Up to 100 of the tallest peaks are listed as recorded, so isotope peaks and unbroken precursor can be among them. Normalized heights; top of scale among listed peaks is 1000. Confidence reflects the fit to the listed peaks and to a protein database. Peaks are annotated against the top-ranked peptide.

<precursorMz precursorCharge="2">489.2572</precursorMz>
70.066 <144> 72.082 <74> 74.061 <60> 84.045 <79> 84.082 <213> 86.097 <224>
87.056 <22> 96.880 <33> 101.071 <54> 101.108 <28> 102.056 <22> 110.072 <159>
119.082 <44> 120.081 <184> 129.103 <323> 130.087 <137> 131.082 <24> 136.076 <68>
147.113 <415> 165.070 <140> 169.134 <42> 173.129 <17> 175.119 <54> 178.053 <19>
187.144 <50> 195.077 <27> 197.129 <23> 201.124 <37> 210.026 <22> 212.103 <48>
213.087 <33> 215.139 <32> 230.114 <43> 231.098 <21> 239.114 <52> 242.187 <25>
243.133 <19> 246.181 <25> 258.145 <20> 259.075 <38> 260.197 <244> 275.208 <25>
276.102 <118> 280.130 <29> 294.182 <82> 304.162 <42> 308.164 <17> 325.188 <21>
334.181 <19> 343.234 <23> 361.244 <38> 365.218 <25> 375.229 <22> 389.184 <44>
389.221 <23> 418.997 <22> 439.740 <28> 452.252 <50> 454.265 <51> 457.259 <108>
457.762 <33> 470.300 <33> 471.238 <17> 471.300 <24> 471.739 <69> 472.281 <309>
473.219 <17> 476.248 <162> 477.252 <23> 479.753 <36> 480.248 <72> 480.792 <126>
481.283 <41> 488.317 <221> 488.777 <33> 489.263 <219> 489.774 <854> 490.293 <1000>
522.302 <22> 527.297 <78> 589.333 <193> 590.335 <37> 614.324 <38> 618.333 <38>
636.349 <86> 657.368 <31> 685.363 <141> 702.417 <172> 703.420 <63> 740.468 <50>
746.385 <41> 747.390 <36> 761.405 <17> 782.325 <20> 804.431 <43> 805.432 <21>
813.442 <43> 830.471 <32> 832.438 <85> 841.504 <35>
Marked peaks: [(84.045, "immonium Q-NH3"), (84.082, "immonium K-NH3"), (86.097, "immonium L/I"), (101.071, "immonium Q"), (101.108, "immonium K"), (129.103, "y(1)-H2O"), (130.087, "y(1)-NH3"), (147.113, "y(1)"), (212.103, "b(2)-CH4SO"), (230.114, "y(5)-NH3++"), (258.145, "y(2)-NH3"), (259.075, "b(2)-NH3"), (276.102, "b(2)"), (325.188, "b(3)-CH4SO"), (389.184, "b(3)"), (457.259, "parent-CH4SO++"), (457.762, "parent-CH4SO++ isotope"), (476.248, "y(5)"), (477.252, "y(5) isotope"), (589.333, "y(6)"), (590.335, "y(6) isotope"), (702.417, "y(7)"), (703.420, "y(7) isotope"), (813.442, "y(8)-NH3"), (830.471, "y(8)")]
Peptide: M[+15.9949]QLLSGGQK
Confidence: 0.99
Modifications: oxidation on M1
Chemical formula: C40H72N12O14S
Error: -1.3 ppm
Explained intensity: 31%
Bonds covered: 5 of 8
Protein match: Protein GCN20 (GCN20, P43535)
Protein positions: 648-656
Precursor neutral mass: 976.500 Da
Order not fixed by the main ion series: S5-Q8
Likely also present: HTAIVNPVK, 2+, precursor 489.79. Ions: b(2) 239.114, y(2) 246.181, y(3) 343.234, b(5) 522.302, b(6) 636.349, y(7) 740.468

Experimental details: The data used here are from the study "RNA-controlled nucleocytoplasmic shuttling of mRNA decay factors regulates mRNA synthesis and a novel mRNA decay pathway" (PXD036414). The specimen is from Saccharomyces cerevisiae. FLAG-tagged Xrn1 interactome affinity purified from yeast, separated by SDS-PAGE, in-gel trypsin digestion, LC-MS/MS on Q Exactive. Proteolysis was carried out with trypsin. The instrument was Q Exactive, and the fragmentation method was HCD.